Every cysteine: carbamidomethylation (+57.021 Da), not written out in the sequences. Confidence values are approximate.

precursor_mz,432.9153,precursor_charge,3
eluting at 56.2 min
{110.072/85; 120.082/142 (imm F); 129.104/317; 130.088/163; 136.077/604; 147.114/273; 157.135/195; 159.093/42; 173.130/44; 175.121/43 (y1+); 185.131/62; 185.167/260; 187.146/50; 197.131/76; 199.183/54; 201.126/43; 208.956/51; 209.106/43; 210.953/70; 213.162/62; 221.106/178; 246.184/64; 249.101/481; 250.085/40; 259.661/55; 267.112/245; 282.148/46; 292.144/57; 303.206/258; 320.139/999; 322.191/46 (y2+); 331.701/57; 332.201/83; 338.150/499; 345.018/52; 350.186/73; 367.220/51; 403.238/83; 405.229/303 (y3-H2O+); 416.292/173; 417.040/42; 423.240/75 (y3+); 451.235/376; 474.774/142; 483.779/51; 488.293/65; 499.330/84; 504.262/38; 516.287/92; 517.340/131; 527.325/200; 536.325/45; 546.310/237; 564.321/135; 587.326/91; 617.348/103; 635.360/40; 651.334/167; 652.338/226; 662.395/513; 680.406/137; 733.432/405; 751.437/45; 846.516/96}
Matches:
* FSLLQTLATFR, toss-up

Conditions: The sample originates from Homo sapiens. Experimental condition: strain: HEK293T; material: cells. The digestion used trypsin. The experiment used Orbitrap Fusion Lumos as its mass spectrometer.